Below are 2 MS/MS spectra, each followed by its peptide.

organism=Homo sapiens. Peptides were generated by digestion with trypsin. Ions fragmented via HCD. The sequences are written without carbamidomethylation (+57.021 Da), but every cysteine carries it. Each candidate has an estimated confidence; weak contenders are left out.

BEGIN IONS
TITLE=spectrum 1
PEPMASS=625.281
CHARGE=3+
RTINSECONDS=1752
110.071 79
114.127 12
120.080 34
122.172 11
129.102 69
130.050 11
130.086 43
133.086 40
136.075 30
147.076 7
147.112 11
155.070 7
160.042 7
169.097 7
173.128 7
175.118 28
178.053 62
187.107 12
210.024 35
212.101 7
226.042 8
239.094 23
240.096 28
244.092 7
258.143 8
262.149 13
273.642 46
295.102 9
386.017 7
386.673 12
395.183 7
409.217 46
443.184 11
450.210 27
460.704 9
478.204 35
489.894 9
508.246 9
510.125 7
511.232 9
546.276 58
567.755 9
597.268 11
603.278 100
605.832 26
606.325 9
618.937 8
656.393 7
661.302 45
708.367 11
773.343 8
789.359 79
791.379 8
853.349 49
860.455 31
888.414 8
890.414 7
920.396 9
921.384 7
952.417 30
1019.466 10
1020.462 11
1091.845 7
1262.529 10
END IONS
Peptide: Q(deam)QTHMLDVMQDHFSR (confidence 95%)
Identified fragments: 175.118 y1, 262.149 y2, 409.217 y3, 546.276 y4, 273.642 y4++, 661.302 y5, 789.359 y6, 395.183 y6++, 920.396 y7, 460.704 y7++, 1019.466 y8, 567.755 y9++, 386.673 y6-NH3++, 240.096 b2-H2O, 478.204 b4-H2O, 110.071 imm(H), 120.080 imm(F), 1020.462 y8 iso1

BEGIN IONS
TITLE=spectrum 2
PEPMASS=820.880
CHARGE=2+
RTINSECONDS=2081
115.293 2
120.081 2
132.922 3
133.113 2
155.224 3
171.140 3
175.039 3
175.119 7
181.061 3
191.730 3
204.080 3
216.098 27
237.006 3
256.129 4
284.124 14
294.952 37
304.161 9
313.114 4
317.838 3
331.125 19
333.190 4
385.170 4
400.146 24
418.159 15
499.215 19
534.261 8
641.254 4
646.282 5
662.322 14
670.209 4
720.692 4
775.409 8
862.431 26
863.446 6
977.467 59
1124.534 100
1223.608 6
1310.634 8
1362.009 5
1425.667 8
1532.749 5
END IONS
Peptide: SQDSVFN(deam)SIQSNTGR (confidence 99%)
Identified fragments: 175.119 y1, 333.190 y3, 534.261 y5, 662.322 y6, 775.409 y7, 862.431 y8, 977.467 y9, 1124.534 y10, 1223.608 y11, 1310.634 y12, 1425.667 y13, 216.098 b2, 331.125 b3, 418.159 b4, 313.114 b3-H2O, 400.146 b4-H2O, 499.215 b5-H2O, 646.282 b6-H2O, 120.081 imm(F)